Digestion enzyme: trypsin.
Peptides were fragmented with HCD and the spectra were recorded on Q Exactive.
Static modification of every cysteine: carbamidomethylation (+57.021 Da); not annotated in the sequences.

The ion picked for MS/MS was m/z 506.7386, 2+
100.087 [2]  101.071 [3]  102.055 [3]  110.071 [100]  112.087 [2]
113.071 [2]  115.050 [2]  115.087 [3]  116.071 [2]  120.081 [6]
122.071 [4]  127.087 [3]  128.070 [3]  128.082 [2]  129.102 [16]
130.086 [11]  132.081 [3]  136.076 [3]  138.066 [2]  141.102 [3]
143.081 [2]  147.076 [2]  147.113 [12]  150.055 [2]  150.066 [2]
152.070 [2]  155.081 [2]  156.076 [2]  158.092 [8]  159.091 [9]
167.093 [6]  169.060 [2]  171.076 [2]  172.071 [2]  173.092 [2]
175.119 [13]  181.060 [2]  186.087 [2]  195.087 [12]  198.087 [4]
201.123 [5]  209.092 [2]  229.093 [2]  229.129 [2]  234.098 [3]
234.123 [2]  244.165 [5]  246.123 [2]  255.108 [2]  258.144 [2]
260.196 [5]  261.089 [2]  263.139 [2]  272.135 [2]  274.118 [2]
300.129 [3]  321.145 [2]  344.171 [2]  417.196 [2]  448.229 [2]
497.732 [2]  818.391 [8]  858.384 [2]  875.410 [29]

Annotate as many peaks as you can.
imm(Q)	101.071
imm(H)	110.071
imm(R-NH3)	112.087
internal GG	115.050
y1-NH3	158.092
imm(W)	159.091
a2	167.093
internal GN	172.071
y1	175.119
internal NA	186.087
b2	195.087
internal GGN	229.093
b3-H2O	234.098
internal SW-CO	246.123
internal SW	274.118
internal GGNA	300.129
y2-NH3	344.171
y3	448.229
p-H2O 2+	497.732
y7	818.391
y8-NH3	858.384
y8	875.410

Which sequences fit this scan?
HGGNAQSWR, very strong

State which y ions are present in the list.
y1, y3, y7 and y8.

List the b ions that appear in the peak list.
b2.

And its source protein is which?
Vinculin (Q17162), residues 705 to 713 (other genes whose proteins hold it: 1).